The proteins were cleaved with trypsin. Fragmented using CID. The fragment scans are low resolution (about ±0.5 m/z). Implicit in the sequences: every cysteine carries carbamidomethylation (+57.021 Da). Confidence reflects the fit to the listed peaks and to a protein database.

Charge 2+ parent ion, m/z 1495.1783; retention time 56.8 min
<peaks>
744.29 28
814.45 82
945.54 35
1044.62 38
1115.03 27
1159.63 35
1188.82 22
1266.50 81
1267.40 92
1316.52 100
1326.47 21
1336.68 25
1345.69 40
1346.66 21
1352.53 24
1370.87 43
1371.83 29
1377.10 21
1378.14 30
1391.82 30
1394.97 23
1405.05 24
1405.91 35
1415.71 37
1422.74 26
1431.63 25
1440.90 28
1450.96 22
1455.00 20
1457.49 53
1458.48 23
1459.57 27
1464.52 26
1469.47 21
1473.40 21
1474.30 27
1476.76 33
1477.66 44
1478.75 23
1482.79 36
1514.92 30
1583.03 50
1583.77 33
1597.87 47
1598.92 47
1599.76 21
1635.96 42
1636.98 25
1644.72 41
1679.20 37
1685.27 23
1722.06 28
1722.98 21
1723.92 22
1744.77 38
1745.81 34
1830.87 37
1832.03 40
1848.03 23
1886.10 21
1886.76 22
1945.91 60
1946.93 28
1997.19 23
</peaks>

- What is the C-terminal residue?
  K (lysine).

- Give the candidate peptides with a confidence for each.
  * ANTAGQAFPQCVFDHWDVMPMNPLDK (confidence 0.99)

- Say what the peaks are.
    814.45 y7
  945.54 y8 +M
  1044.62 y9 +V
  1159.63 y10 +D
  1345.69 y11 +W
  1482.79 y12 +H
  1597.87 y13 +D
  1744.77 y14 +F
  1115.03 y18^2
  1188.82 y19^2 +F
  1352.53 y23^2
  1644.72 b15
  1830.87 b16 +W
  1945.91 b17 +D
  1450.96 y25-18^2
  744.29 b8-17
  1346.66 y11 iso1
  1598.92 y13 iso1
  1745.81 y14 iso1
  1832.03 b16 iso1
  1946.93 b17 iso1